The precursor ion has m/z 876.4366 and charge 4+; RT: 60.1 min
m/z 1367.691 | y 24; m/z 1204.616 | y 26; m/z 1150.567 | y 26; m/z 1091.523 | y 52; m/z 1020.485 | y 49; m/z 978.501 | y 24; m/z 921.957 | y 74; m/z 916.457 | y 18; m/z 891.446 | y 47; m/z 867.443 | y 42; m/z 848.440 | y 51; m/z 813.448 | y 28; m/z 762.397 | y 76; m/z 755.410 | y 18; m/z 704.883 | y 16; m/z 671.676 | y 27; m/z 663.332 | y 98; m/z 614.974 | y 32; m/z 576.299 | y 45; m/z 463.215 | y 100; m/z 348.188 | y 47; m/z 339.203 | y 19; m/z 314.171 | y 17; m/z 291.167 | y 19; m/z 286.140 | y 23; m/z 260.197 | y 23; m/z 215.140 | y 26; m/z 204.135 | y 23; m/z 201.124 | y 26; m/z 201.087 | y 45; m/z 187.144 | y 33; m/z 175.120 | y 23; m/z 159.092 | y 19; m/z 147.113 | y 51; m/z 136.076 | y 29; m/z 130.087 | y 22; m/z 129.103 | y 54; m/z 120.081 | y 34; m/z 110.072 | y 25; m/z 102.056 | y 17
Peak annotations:
imm. E	102.06
imm. H	110.07
imm. F	120.08
y1-H2O+	129.10
y1-NH3+	130.09
y1+	147.11
a2+	187.14
y2+	204.14
b2+	215.14
y3+	291.17
internal AEL	314.17
y4+	348.19
b17+++	614.97
b19+++	671.68
b13++	704.88
b14++	755.41
b16++	848.44
b17++	921.96
b18++	978.50
b22++	1150.57
Peptide: TIGTKPVAHIDQFTADM[Oxidation]LGSAELAEEVSLNGSGK
ID confidence: 90%
Modified residues: oxidation on M17
Monoisotopic mass: 3501.7297 Da
Mass error: -3.5 ppm
Share of listed intensity explained: 44%
Bonds covered: 12 of 33
Measured neutral mass: 3501.717 Da

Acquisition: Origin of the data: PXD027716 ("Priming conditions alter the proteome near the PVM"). The biological source of the sample is Mus musculus. Digestion enzyme: trypsin. Spectra were acquired by HCD fragmentation; the instrument was Q Exactive HF.